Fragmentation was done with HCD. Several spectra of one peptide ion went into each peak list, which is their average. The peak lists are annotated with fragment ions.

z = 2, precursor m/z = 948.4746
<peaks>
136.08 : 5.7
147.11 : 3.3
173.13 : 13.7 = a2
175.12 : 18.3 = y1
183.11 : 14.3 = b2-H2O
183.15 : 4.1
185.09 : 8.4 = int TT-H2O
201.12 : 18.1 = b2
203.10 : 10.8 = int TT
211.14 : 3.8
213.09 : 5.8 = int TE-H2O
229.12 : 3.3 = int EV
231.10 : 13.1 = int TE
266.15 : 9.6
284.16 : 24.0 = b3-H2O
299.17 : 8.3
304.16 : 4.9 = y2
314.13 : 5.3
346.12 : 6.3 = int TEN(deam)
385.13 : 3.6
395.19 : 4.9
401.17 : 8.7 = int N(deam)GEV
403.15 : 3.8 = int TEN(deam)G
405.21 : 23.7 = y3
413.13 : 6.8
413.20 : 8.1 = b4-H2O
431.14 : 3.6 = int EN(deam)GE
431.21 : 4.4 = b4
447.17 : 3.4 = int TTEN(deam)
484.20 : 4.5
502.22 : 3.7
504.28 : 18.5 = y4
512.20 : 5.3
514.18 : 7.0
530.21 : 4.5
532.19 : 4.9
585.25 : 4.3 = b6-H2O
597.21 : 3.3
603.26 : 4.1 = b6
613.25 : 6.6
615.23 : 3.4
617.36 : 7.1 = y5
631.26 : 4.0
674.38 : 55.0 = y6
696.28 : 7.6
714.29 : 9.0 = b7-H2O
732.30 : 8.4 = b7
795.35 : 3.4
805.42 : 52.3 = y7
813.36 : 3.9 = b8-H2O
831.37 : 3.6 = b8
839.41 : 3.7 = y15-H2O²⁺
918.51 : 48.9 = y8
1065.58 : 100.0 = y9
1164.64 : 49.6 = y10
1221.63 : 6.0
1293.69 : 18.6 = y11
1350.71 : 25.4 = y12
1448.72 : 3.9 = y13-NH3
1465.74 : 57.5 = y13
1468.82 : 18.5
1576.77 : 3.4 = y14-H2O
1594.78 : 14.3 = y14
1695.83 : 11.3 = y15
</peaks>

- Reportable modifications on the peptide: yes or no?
  Modified: yes (deamidation on N5).

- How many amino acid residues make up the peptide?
  It has 17 residues.

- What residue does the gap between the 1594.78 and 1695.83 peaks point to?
  A residue mass of 101.05, that of threonine (T), matches the observed gap of 101.05.

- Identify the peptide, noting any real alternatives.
  VTTEN(deam)GEVFLMGLVTER
Posterior probability: 99%
Also possible: none close

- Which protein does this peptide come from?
  Outer membrane lipoprotein DolP (dolP, P64596), residues 149 to 165.

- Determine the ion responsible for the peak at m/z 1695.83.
  That peak, m/z 1695.83, is y15: the last 15 residues (TENGEVFLMGLVTER), charge 1+.

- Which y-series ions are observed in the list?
  y1, y2, y3, y4, y5, y6, y7, y8, y9, y10, y11, y12, y13, y14 and y15.